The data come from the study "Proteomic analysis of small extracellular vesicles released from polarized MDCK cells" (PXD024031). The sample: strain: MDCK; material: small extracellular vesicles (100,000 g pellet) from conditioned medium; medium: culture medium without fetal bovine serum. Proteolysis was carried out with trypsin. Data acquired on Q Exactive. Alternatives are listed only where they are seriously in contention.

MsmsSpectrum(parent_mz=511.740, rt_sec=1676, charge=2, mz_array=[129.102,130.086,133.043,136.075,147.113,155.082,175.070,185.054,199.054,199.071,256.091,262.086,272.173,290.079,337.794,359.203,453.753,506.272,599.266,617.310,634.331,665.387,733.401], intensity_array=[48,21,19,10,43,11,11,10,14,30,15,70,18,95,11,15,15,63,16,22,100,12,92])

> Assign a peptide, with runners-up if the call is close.
C[Carbamidomethyl]EVQFSPR (0.99)

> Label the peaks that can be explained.
634.331 y5
290.079 b2
733.401 y6
262.086 a2
506.272 y4
617.310 y5-NH3
133.043 a1
272.173 y2
359.203 y3

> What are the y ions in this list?
y2, y3, y4, y5 and y6.

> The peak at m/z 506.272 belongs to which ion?
The m/z 506.272 peak is y4, meaning the last 4 residues (FSPR), charge 1+.

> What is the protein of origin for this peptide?
Cysteine-rich motor neuron 1 protein (CRIM1, A0A8C0M5R2), residues 179 to 186.

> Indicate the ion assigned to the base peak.
Identity of m/z 634.331: y5 - the last 5 residues (QFSPR), charge 1+.